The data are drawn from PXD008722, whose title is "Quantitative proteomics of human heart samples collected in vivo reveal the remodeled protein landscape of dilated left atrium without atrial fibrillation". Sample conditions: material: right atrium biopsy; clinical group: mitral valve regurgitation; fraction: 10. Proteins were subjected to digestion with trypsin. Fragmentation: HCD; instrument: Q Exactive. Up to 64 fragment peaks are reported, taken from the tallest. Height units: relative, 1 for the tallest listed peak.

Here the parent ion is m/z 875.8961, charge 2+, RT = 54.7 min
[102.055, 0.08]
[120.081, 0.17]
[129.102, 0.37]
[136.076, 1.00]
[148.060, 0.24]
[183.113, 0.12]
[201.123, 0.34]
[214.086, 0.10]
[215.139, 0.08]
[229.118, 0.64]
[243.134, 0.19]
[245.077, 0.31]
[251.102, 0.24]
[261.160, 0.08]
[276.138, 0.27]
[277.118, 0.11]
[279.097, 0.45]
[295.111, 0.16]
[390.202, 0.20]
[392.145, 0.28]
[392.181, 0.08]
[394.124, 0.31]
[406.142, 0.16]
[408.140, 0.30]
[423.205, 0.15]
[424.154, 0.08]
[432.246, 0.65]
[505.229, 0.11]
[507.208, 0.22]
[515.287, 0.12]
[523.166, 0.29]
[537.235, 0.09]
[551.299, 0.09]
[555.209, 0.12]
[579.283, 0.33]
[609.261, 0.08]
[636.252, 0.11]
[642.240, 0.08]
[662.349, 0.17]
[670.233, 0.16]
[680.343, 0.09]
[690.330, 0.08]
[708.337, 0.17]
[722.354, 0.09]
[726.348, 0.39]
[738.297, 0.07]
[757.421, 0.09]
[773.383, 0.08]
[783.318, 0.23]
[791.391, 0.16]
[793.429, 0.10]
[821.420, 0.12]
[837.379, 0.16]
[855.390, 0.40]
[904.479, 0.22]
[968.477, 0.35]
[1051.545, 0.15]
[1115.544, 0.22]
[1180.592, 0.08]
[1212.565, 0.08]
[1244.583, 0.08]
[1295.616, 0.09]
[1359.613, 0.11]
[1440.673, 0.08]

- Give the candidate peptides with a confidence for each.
  IDYDEFLEFM(+15.99)KGVE
Assignment confidence: 99%
Alternative assignments: none in contention

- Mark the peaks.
  148.060 [y1], 432.246 [y4], 579.283 [y5], 726.348 [y6], 855.390 [y7], 968.477 [y8], 1115.544 [y9], 1244.583 [y10], 1359.613 [y11], 229.118 [b2], 392.181 [b3], 507.208 [b4], 636.252 [b5], 783.318 [b6], 662.349 [y6-CH4SO], 708.337 [y6-H2O], 791.391 [y7-CH4SO], 837.379 [y7-H2O], 904.479 [y8-CH4SO], 1051.545 [y9-CH4SO], 1180.592 [y10-CH4SO], 1295.616 [y11-CH4SO], 1440.673 [b12-CH4SO], 201.123 [a2], 215.139 [int(LE-CO)], 243.134 [int(LE)], 245.077 [int(DE)], 251.102 [int(DY-CO)], 261.160 [int(FL)], 276.138 [int(M(+15.99)K)], 277.118 [int(EF)], 279.097 [int(DY)], 295.111 [int(FM(+15.99))], 390.202 [int(EFL)], 392.145 [int(DEF)], 394.124 [int(DYD)], 406.142 [int(EFM(+15.99)-H2O)], 408.140 [int(YDE)], 423.205 [int(FM(+15.99)K)], 424.154 [int(EFM(+15.99))], 505.229 [int(DEFL)], 523.166 [int(DYDE)], 537.235 [int(LEFM(+15.99))], 555.209 [int(YDEF)], 102.055 [imm(E)], 120.081 [imm(F)], 136.076 [imm(Y)]

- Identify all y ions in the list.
  y1, y4, y5, y6, y7, y8, y9, y10 and y11.

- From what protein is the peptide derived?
  Troponin C, slow skeletal and cardiac muscles (TNNC1, P63316), residues 148 to 161.